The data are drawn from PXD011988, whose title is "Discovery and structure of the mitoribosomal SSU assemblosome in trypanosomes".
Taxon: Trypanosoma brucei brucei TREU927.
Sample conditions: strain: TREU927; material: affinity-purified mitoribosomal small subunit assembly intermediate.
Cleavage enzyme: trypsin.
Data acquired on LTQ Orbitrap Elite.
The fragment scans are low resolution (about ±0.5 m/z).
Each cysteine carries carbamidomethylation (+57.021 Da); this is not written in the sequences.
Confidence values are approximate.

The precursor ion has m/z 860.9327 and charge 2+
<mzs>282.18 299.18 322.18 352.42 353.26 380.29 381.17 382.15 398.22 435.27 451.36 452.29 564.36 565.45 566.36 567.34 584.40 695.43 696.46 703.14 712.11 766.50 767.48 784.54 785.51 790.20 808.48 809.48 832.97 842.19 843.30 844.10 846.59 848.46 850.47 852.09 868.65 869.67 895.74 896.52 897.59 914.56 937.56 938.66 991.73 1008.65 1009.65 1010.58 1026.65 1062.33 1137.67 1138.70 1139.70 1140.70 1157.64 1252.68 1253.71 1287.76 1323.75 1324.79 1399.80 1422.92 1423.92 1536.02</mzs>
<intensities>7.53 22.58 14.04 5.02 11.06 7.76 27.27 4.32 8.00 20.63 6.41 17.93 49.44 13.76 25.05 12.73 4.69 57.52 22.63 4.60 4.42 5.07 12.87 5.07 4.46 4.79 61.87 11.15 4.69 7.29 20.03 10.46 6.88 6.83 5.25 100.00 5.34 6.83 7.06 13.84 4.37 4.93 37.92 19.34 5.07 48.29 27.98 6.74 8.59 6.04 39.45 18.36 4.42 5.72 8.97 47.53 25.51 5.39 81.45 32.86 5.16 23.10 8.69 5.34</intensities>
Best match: QGLVADEAELMELFR
Estimated confidence: 99%
Could also be: nothing close
PTMs: none | Explained intensity: 86% | Bonds covered: 11 of 14 | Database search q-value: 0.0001 | Protein match: SAM-dependent MTase RsmB/NOP-type domain-containing protein (Tb05.3C6.540, Q582C3) | Protein positions: 204-218 | Organism: Trypanosoma brucei | Order not fixed by the main ion series: Q1-L3, F14-R15
Marked peaks:
mz,ion
282.18,b3-NH3
299.18,b3
322.18,y2
380.29,b4-H2O
381.17,b4-NH3
382.15,b4-NH3 iso1
398.22,b4
435.27,y3
451.36,b5-H2O
452.29,b5-NH3
564.36,y4
565.45,y4 iso1
566.36,b6-H2O
584.40,b6
695.43,y5
696.46,y5 iso1
712.11,y12 2+
766.50,b8-H2O
767.48,b8-NH3
784.54,b8
808.48,y6
809.48,y6 iso1
852.09,p-H2O 2+
896.52,b9-NH3
897.59,b9-NH3 iso1
937.56,y7
938.66,y7 iso1
1008.65,y8
1009.65,y8 iso1
1026.65,b10
1137.67,y9
1138.70,y9 iso1
1140.70,b11-NH3
1157.64,b11
1252.68,y10
1253.71,y10 iso1
1323.75,y11
1324.79,y11 iso1
1399.80,b13
1422.92,y12
1423.92,y12 iso1